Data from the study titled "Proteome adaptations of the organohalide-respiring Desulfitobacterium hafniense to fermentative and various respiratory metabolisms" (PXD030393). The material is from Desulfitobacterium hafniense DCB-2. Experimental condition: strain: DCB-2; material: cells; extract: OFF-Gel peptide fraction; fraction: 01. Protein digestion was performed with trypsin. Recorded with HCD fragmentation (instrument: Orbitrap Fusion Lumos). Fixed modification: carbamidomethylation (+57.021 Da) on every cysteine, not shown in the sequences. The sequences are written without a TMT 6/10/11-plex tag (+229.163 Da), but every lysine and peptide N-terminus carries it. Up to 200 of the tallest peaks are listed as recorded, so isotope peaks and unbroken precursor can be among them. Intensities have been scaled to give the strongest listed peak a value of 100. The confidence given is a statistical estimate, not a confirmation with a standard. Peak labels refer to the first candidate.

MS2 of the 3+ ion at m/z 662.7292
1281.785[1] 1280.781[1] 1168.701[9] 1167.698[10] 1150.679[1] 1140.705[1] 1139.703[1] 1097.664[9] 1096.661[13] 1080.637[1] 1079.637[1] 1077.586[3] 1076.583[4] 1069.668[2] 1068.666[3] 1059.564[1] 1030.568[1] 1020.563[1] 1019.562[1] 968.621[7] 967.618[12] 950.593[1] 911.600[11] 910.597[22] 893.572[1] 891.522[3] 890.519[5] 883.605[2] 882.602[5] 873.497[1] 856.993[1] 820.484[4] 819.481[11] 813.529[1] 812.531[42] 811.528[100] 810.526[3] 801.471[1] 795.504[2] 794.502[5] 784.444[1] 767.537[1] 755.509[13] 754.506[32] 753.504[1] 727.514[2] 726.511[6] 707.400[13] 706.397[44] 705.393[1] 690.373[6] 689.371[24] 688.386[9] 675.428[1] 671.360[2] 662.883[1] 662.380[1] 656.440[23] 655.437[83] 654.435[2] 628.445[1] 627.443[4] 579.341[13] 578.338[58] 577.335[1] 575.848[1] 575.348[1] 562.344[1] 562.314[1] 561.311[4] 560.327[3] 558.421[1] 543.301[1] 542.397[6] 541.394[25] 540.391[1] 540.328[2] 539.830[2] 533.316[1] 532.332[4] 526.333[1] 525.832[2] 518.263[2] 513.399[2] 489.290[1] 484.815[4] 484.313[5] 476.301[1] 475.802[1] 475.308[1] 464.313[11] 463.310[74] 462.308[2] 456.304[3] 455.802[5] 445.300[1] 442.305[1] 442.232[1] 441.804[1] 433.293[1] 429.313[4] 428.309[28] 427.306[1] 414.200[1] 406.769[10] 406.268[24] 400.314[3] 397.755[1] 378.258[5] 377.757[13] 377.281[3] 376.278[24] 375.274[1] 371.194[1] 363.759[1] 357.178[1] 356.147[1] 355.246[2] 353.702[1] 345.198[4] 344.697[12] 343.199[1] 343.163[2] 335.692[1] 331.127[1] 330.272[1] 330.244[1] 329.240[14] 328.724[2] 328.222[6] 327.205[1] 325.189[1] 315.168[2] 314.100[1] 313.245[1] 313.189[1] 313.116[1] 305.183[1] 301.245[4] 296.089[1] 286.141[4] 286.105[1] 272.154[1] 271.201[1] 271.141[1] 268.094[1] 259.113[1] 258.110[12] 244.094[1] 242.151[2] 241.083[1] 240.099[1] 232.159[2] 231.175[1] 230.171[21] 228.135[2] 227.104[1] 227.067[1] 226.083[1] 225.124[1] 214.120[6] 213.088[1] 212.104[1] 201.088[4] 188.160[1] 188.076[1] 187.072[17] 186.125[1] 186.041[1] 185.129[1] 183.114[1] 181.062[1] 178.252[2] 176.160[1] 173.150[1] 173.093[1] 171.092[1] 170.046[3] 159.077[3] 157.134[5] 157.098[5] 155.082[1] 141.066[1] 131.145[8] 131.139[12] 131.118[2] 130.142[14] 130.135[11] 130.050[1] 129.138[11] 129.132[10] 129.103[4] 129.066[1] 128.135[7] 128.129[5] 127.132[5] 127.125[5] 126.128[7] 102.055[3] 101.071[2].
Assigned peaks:
imm. Q: 101.071
imm. E: 102.055
reporter: 126.128
reporter: 127.125
reporter: 127.132
reporter: 128.129
reporter: 128.135
internal-VG-CO: 129.103
reporter: 129.132
reporter: 129.138
reporter: 130.135
reporter: 130.142
reporter: 131.139
reporter: 131.145
internal-VG: 157.098
internal-AI-CO: 157.134
internal-GE-CO: 159.077
internal-EA-CO: 173.093
internal-AI: 185.129
internal-NV-CO: 186.125
internal-GE: 187.072
internal-GE isotope: 188.076
internal-EA: 201.088
internal-NV: 214.120
internal-IN: 228.135
cleaved tag: 230.171
cleaved tag isotope: 231.175
y2 2+: 232.159
internal-GEA-H2O: 240.099
internal-IQ: 242.151
internal-QN[Deamidated]: 244.094
internal-GEA: 258.110
internal-GEA isotope: 259.113
internal-NVG: 271.141
internal-VGE: 286.141
a1: 301.245
internal-QN[Deamidated]S-H2O: 313.116
internal-AIQ: 313.189
internal-VIN: 327.205
b1: 329.240
b1 isotope: 330.244
internal-QN[Deamidated]S: 331.127
internal-GVGE: 343.163
y4-H2O 2+: 344.697
y4-H2O 2+ isotope: 345.198
y4 2+: 353.702
internal-IQN[Deamidated]: 357.178
internal-GEAI: 371.194
y1: 376.278
y1 isotope: 377.281
a2: 400.314
b2: 428.309
b2 isotope: 429.313
internal-EAIQ: 442.232
y2-H2O: 445.300
y2: 463.310
y2 isotope: 464.313
a3: 513.399
b3: 541.394
b3 isotope: 542.397
y3-H2O: 560.327
y3-NH3: 561.311
y3-NH3 isotope: 562.314
y3: 578.338
y3 isotope: 579.341
a4: 627.443
a4 isotope: 628.445
b4: 655.437
b4 isotope: 656.440
y4-H2O: 688.386
y4-NH3: 689.371
y4-NH3 isotope: 690.373
y4: 706.397
y4 isotope: 707.400
a5: 726.511
a5 isotope: 727.514
b5: 754.506
b5 isotope: 755.509
b6-NH3: 794.502
b6-NH3 isotope: 795.504
y5-H2O: 801.471
b6: 811.528
b6 isotope: 812.531
b6 2nd isotope: 813.529
y5: 819.481
y5 isotope: 820.484
y6-NH3: 873.497
a7: 882.602
a7 isotope: 883.605
y6: 890.519
y6 isotope: 891.522
b7-NH3: 893.572
b7: 910.597
b7 isotope: 911.600
b8-NH3: 950.593
b8: 967.618
b8 isotope: 968.621
y7: 1019.562
y7 isotope: 1020.563
y8-NH3: 1059.564
a9: 1068.666
a9 isotope: 1069.668
y8: 1076.583
y8 isotope: 1077.586
b9-NH3: 1079.637
b9-NH3 isotope: 1080.637
b9: 1096.661
b9 isotope: 1097.664
a10: 1139.703
a10 isotope: 1140.705
b10-NH3: 1150.679
b10: 1167.698
b10 isotope: 1168.701
b11: 1280.781
b11 isotope: 1281.785
Rank 1: VVINVGVGEAIQN[Deamidated]SK (secure)
PTMs: deamidation on N13
Elemental formula: C82[13C]8H154N20[15N]2O27
Calculated mass: 1985.1563 Da
Precursor error: +4.8 ppm
Intensity explained: 86%
Bond coverage: 14 of 14
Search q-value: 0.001
Protein match: Large ribosomal subunit protein uL5 (rplE, B8G1X8)
Position in protein: 34-48
Species: Desulfitobacterium hafniense
Measured neutral mass: 1985.166 Da